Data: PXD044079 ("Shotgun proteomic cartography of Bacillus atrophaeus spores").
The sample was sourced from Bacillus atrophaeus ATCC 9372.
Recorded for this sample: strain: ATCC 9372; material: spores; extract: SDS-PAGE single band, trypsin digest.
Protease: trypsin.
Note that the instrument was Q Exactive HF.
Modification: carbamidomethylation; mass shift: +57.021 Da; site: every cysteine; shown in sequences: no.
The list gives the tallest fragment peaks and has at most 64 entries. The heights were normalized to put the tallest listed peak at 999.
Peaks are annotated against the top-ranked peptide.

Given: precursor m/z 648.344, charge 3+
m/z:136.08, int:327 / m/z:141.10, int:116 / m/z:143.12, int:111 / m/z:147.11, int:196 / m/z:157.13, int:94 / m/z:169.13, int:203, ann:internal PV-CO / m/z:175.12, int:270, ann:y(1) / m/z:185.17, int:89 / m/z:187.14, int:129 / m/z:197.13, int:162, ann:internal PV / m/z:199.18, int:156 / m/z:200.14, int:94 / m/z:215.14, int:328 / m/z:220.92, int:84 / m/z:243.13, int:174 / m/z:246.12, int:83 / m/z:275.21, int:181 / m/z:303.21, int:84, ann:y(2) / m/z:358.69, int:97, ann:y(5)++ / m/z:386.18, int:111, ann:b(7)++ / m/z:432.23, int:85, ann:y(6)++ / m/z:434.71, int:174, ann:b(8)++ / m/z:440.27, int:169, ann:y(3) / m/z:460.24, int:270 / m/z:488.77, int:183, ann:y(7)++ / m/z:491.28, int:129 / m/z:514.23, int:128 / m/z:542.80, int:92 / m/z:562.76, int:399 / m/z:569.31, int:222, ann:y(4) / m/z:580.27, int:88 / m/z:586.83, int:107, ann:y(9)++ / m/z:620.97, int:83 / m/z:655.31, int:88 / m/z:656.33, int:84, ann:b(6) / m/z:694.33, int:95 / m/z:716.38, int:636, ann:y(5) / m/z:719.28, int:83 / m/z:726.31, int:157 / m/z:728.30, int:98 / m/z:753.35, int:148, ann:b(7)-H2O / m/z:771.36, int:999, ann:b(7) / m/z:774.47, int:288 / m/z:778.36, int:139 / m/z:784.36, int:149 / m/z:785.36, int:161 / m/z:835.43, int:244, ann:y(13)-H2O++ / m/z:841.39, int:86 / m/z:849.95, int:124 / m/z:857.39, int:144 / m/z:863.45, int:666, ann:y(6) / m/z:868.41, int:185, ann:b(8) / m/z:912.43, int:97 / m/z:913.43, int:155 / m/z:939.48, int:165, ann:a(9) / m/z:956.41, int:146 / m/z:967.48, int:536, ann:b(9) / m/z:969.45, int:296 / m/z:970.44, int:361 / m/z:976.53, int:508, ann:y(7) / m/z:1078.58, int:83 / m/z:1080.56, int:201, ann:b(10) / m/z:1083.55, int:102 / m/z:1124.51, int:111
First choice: AAIRDEDPVLFFEHKR - 0.99
Modifications: none; Explained intensity: 50%; Protein: Branched-chain alpha-keto acid dehydrogenase E1 subunit (BATR1942_10325, A0ABM5LYK0); Measured neutral mass: 1942.010 Da